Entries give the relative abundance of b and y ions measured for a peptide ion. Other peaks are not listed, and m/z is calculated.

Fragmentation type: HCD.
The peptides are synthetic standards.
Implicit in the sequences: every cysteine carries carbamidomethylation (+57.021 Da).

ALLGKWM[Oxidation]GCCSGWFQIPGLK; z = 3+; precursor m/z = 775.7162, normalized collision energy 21
147.113 8 y1
185.128 27 b2
298.213 10 b3
317.218 5 y3
355.234 3 b4
401.745 4 y7++
414.271 100 y4
483.329 4 b5
494.784 10 y8++
517.252 4 b9++
523.295 2 y9++
527.355 13 y5
566.811 3 y10++
597.267 9 b10++
646.826 8 y11++
655.414 18 y6
669.294 7 b12++
755.352 11 y13++
762.333 25 b13++
802.482 53 y7
816.444 10 b7
835.867 10 b14++
873.465 3 b8
899.897 23 b15++
921.910 4 y15++
956.439 43 b16++
985.957 5 y16++
988.561 15 y8
1014.468 43 y17++
1033.496 10 b9
1045.583 18 y9
1071.010 51 y18++
1090.018 4 b19++
1132.615 11 y10
1193.526 4 b10
1292.646 7 y11
1337.580 6 b12

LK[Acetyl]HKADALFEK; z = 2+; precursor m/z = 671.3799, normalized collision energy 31
147.113 40 y1
276.155 31 y2
284.197 44 b2
403.730 5 b7++
421.256 34 b3
423.224 32 y3
460.272 13 b8++
461.256 4 y8++
529.785 100 y9++
533.806 6 b9++
536.308 5 y4
549.351 13 b4
598.327 13 b10++
607.345 28 y5
614.838 42 y10++
722.372 7 y6
735.415 17 b6
793.409 56 y7
806.452 15 b7
919.536 25 b8
921.504 58 y8
1058.563 85 y9
1066.604 19 b9
1195.647 14 b10

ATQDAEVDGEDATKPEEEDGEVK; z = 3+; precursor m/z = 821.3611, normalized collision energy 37
147.113 18 y1
173.092 13 b2
246.181 27 y2
301.151 2 b3
375.224 2 y3
416.178 10 b4
432.245 26 y4
487.215 3 b5
547.272 9 y5
580.278 5 y10++
666.320 4 y12++
676.315 8 y6
723.833 6 y13++
805.357 11 y7
816.865 13 y15++
874.379 20 y16++
887.374 2 b9
923.913 10 y17++
934.400 4 y8
988.434 4 y18++
1023.953 6 y19++
1031.453 100 y9
1081.466 7 y20++
1159.548 18 y10
1260.595 13 y11
1331.633 8 y12
1446.659 5 y13
1747.750 3 y16

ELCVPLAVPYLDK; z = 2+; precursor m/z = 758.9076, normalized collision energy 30
147.113 2 y1
243.134 6 b2
262.140 2 y2
375.224 3 y3
403.165 38 b3
502.233 4 b4
508.295 11 y9++
538.287 1 y4
557.829 1 y10++
635.340 51 y5
734.408 7 y6
783.407 1 b7
805.445 9 y7
882.475 2 b8
918.529 4 y8
1015.582 100 y9
1114.651 9 y10
1274.681 4 y11

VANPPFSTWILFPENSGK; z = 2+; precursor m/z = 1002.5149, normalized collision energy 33
147.113 3 y1
171.113 9 b2
204.134 6 y2
285.156 14 b3
291.166 10 y3
382.208 4 b4
405.209 15 y4
479.261 1 b5
534.252 3 y5
626.330 2 b6
631.305 100 y6
713.362 2 b7
778.373 33 y7
811.914 2 y14++
814.409 2 b8
860.441 63 y15++
891.457 21 y8
1000.489 1 b9
1004.541 10 y9
1113.573 1 b10
1190.620 7 y10
1291.668 4 y11
1378.700 4 y12
1525.769 2 y13
1622.821 3 y14

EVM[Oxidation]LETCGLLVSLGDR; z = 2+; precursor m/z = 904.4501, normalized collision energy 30
175.119 13 y1
229.118 4 b2
347.167 28 y3
376.154 41 b3
460.251 18 y4
465.274 11 y9++
489.238 9 b4
547.283 82 y5
618.280 5 b5
646.352 45 y6
719.328 4 b6
759.436 41 y7
929.541 48 y9
1049.464 9 b9
1089.572 57 y10
1190.620 100 y11
1319.662 56 y12
1432.746 30 y13

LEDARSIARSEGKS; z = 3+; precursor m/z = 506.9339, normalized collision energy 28
106.050 43 y1
243.134 29 b2
581.320 43 y11++
614.818 43 b11++
638.834 57 y12++
643.328 43 b12++
703.355 43 y13++
707.376 100 b13++

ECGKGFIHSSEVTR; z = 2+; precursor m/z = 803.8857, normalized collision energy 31
175.119 16 y1
276.167 7 y2
290.081 16 b2
347.102 4 b3
375.235 14 y3
408.204 2 y7++
475.197 4 b4
504.278 4 y4
532.218 7 b5
566.791 9 y10++
591.310 13 y5
630.838 16 y11++
659.349 37 y12++
678.342 57 y6
739.364 27 y13++
792.371 11 b7
815.401 100 y7
928.485 44 y8
1016.462 3 b9
1075.553 23 y9
1132.575 87 y10
1232.536 3 b11
1260.670 4 y11
1317.691 15 y12
1331.605 3 b12
1432.653 2 b13

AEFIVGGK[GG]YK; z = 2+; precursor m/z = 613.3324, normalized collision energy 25
147.113 2 y1
201.087 26 b2
310.176 3 y2
348.155 58 b3
383.216 2 y6++
439.758 1 y7++
461.239 30 b4
513.293 16 y8++
552.314 2 y3
560.308 10 b5
577.814 1 y9++
609.336 14 y4
617.329 2 b6
666.357 96 y5
765.425 100 y6
878.509 29 y7
916.489 1 b8
1025.578 20 y8
1079.552 1 b9

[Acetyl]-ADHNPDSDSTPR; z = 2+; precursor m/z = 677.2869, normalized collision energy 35
175.119 19 y1
229.082 2 b2
272.172 16 y2
366.141 59 b3
373.219 6 y3
460.251 43 y4
480.184 32 b4
563.250 4 y10++
575.278 4 y5
662.310 39 y6
777.337 9 y7
874.390 100 y8
988.433 24 y9

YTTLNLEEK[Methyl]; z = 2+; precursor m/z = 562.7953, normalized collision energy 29
161.128 6 y1
265.118 22 b2
290.171 15 y2
366.166 2 b3
419.214 7 y3
532.298 11 y4
646.341 37 y5
759.425 30 y6
860.472 100 y7
961.520 31 y8

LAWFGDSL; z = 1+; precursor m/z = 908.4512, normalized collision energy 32
132.102 2 y1
185.128 18 b2
219.134 18 y2
334.161 42 y3
371.208 100 b3
391.182 20 y4
518.276 22 b4
538.251 46 y5
575.298 8 b5
690.325 4 b6
724.330 18 y6
777.357 6 b7

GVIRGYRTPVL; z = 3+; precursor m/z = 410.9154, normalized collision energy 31
132.102 84 y1
157.097 18 b2
270.181 5 b3
323.687 7 b6++
374.721 7 y6++
401.738 62 b7++
426.282 7 b4
452.262 66 b8++
481.283 24 y8++
500.788 22 b9++
537.825 100 y9++
550.322 47 b10++
646.367 16 b6
802.468 2 b7
805.457 7 y7
1000.569 7 b9

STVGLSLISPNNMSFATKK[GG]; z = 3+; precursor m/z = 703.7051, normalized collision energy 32
189.087 32 b2
261.156 43 y1
288.155 5 b3
345.177 28 b4
389.251 38 y2
458.261 11 b5
490.298 46 y3
545.293 6 b6
561.336 52 y4
626.311 63 y10++
658.377 9 b7
669.827 36 y11++
708.404 48 y5
726.369 8 y12++
771.461 6 b8
795.436 100 y6
826.427 5 y14++
926.476 26 y7
1040.519 17 y8
1154.562 16 y9
1251.615 44 y10
1338.647 47 y11
1451.731 8 y12